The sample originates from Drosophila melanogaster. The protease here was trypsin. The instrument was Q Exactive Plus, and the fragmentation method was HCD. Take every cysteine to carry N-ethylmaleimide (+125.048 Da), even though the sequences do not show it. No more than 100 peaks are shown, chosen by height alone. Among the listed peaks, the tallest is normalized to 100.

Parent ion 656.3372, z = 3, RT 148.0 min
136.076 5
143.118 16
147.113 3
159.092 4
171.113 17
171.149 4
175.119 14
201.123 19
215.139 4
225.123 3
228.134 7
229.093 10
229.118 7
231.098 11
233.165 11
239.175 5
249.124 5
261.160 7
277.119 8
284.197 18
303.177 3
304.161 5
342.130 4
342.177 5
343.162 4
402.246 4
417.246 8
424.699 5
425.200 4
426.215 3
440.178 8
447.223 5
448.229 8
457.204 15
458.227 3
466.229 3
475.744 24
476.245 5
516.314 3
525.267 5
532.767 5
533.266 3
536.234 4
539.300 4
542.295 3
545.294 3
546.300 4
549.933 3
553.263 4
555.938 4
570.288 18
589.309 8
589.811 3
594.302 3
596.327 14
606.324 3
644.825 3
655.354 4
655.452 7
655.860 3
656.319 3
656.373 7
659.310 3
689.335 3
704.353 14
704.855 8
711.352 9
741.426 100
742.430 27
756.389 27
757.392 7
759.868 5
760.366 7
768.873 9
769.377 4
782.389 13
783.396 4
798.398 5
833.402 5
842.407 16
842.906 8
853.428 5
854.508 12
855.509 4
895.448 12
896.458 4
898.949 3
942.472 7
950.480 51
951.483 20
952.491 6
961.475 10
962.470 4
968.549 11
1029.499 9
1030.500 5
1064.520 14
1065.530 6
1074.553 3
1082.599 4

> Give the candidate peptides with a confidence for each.
GLIFETELNPAADGHVQR
Match probability: 99%

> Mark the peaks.
143.118 a2, 171.113 b2, 175.119 y1, 284.197 b3, 303.177 y2, 402.246 y3, 458.227 internal TELN, 475.744 y9^2+, 476.245 y9^2+ iso1, 532.767 y10^2+, 533.266 y10^2+ iso1, 539.300 y4, 542.295 b5-18, 589.309 y11^2+, 589.811 y11^2+ iso1, 596.327 y5, 644.825 y12-18^2+, 704.353 y13^2+, 704.855 y13^2+ iso1, 711.352 y6, 759.868 y14-18^2+, 760.366 y14-17^2+, 768.873 y14^2+, 769.377 y14^2+ iso1, 782.389 y7, 783.396 y7 iso1, 833.402 y15-18^2+, 842.407 y15^2+, 842.906 y15^2+ iso1, 853.428 y8, 898.949 y16^2+, 950.480 y9, 951.483 y9 iso1, 952.491 y9 iso2, 1064.520 y10, 1065.530 y10 iso1